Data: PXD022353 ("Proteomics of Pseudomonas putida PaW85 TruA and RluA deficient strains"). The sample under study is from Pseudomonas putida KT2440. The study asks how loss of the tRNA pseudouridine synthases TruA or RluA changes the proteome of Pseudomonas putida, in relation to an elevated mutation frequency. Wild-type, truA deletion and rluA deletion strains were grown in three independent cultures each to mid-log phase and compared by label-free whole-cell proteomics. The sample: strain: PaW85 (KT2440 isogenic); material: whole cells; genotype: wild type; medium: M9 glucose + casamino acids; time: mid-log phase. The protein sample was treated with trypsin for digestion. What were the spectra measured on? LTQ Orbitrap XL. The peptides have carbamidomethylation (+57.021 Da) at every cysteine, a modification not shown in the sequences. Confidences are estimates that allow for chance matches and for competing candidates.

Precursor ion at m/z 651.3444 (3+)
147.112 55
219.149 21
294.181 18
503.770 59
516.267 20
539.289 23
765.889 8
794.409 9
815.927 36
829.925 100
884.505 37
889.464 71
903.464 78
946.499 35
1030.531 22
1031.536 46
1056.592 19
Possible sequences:
- YRELLGVDAERVEGAFK [fairly confident]
Modifications: none
Formula: C87H138N24O27
Monoisotopic mass: 1951.0163 Da
Error: -2.5 ppm
Backbone bonds with an ion: 5 of 16
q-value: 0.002
Species: Pseudomonas putida
Neutral mass: 1951.011 Da
Order taken from the database: Y1-D8, A9-E13
Annotation: 147.112 (y1+), 294.181 (y2+), 503.770 (y9++), 765.889 (b13++), 794.409 (b14++), 829.925 (b15++), 903.464 (b16++), 946.499 (b8+)